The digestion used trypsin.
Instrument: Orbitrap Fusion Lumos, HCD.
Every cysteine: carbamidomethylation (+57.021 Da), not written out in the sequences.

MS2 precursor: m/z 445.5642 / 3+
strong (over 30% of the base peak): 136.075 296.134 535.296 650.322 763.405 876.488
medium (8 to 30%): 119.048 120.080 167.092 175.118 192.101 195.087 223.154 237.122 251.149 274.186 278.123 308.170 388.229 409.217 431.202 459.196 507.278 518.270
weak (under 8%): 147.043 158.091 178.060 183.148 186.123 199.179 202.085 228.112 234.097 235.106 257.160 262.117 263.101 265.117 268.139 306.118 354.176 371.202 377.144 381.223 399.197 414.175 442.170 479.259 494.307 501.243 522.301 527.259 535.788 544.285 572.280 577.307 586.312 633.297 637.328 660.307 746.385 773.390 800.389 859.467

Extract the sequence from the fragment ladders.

At charge 3+, a precursor m/z of 445.5642 gives a neutral mass of 1333.671 Da.

Reading from the C-terminal end, the y series starts at water plus a proton (19.018):
y1 175.118: +156.100 = R
y2 274.186: +99.068 = V
y3 388.229: +114.043 = N
y4 535.296: +147.067 = F
y5 650.322: +115.026 = D
y6 763.405: +113.083 = L/I
y7 876.488: +113.083 = L/I
Gap between the last y ion and the whole peptide (MH+): 458.19 = unidentified residues

Start at 1.007 (a proton) and follow the b series from the N-terminus:
b2 265.117: +264.110 = possibly T + Y
b4 459.196: +194.079 = possibly G + H
b5 572.280: +113.084 = L/I
b7 800.389: +228.109 = possibly D + L/I, or E + V, or M + P

Sequence with mass gaps: (264.110 Da)(194.079 Da)LLDFNVR. Leu and Ile weigh the same, so both are written L.

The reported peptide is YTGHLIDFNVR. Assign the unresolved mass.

YT accounts for the 264.110 gap (calc. 264.111).
GH accounts for the 194.079 gap (calc. 194.080).
Peptide mass: 1333.678 Da (calculated).

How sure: 99%
Labelled peaks: 120.08 Imm-F; 136.08 Imm-Y; 158.09 y1-NH3; 167.09 internal GH-CO; 175.12 y1; 195.09 internal GH; 223.15 internal HL-CO; 235.11 internal DF-CO; 237.12 a2; 251.15 internal HL; 257.16 y2-NH3; 262.12 internal FN; 263.10 internal DF; 265.12 b2; 274.19 y2; 278.12 internal TGH-H2O; 296.13 internal TGH; 308.17 internal GHL; 371.20 y3-NH3; 377.14 internal DFN; 388.23 y3; 409.22 internal TGHL; 431.20 a4; 459.20 b4; 479.26 internal HLID; 507.28 y8(2+); 518.27 y4-NH3; 535.30 y4; 535.79 y9(2+); 544.29 a5; 572.28 b5; 577.31 y10-H2O(2+); 586.31 y10(2+); 633.30 y5-NH3; 650.32 y5; 746.39 y6-NH3; 763.41 y6; 800.39 b7; 859.47 y7-NH3; 876.49 y7